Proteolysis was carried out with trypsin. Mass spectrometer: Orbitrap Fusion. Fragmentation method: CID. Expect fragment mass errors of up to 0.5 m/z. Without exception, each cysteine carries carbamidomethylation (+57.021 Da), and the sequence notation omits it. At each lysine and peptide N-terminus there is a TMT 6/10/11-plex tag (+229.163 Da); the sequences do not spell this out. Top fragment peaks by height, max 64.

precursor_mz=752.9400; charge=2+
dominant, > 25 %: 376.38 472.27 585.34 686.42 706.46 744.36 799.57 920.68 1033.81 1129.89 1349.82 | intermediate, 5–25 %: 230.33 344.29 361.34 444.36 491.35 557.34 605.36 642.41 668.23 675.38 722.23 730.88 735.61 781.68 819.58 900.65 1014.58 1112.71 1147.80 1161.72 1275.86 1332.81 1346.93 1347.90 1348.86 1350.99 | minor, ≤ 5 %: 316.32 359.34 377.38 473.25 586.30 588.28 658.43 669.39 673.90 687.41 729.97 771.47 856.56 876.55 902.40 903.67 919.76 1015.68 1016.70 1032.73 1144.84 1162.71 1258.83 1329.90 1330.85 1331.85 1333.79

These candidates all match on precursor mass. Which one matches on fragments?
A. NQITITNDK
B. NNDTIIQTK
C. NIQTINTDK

A - NQITITNDK.

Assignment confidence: high
Peak assignments:
* 316.32 = a(1)
* 344.29 = b(1)
* 359.34 = y(1)-NH3
* 376.38 = y(1)
* 377.38 = y(1) iso1
* 444.36 = a(2)
* 472.27 = b(2)
* 473.25 = b(2) iso1
* 491.35 = y(2)
* 557.34 = a(3)
* 585.34 = b(3)
* 586.30 = b(3) iso1
* 605.36 = y(3)
* 658.43 = a(4)
* 686.42 = b(4)
* 687.41 = b(4) iso1
* 706.46 = y(4)
* 744.36 = prec-H2O++
* 771.47 = a(5)
* 781.68 = b(5)-H2O
* 799.57 = b(5)
* 819.58 = y(5)
* 900.65 = b(6)
* 903.67 = y(6)-NH3
* 920.68 = y(6)
* 1014.58 = b(7)
* 1033.81 = y(7)
* 1112.71 = b(8)-NH3
* 1161.72 = y(8)
* 1162.71 = y(8) iso1